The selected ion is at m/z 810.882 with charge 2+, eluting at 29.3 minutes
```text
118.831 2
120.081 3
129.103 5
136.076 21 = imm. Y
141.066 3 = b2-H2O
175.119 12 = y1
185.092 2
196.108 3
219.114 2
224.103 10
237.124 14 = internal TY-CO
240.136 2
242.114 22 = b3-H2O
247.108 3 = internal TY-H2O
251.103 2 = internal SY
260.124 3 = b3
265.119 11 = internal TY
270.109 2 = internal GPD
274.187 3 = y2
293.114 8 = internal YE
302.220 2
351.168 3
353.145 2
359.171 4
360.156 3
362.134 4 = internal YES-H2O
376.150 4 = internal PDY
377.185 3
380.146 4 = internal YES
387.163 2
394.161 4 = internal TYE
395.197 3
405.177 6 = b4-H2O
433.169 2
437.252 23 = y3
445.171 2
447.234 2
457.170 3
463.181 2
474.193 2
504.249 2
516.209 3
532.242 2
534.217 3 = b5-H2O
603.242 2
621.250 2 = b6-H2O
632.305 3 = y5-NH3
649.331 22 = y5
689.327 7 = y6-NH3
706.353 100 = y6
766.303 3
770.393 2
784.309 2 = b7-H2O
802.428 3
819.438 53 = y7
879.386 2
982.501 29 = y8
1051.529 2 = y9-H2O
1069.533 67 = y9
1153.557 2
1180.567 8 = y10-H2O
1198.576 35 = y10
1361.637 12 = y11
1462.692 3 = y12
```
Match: GTTYESYLGPDYVR - very high, 99%
Modified residues: none
Formula: C73H105N17O25
Calculated mass: 1619.7468 Da
Share of listed intensity explained: 85%
Bond coverage: 11 of 13
Precursor neutral mass: 1619.749 Da
Specificity: one end was not made by the enzyme

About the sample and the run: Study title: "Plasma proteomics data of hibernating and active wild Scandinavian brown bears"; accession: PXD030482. The sample was prepared from Ursus arctos arctos. The digesting enzyme was trypsin. Recorded with HCD fragmentation (instrument: Q Exactive HF).